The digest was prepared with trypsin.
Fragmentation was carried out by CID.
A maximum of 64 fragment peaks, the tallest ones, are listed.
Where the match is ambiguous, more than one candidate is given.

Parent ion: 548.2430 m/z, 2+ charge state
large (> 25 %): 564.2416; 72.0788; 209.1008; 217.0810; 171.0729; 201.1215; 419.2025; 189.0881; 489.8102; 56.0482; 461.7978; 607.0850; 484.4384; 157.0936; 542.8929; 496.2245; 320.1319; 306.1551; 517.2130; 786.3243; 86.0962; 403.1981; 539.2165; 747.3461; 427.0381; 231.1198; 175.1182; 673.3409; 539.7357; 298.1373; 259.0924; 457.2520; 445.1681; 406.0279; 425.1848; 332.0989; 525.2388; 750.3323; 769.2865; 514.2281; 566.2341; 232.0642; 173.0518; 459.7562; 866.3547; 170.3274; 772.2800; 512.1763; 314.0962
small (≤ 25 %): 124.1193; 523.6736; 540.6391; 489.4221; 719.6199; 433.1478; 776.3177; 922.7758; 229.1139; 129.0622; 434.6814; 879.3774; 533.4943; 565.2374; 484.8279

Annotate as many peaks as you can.
m/z 175.1182: y1
m/z 306.1551: y2
m/z 564.2416: y4
m/z 879.3774: y7
m/z 217.0810: b2
m/z 314.0962: b3-H2O
m/z 189.0881: a2
m/z 72.0788: V immonium

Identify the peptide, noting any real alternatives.
TDDTVEEMR, probability 0.90

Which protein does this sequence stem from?
Aminotransferase (avtA, I3R379), residues 287 to 295.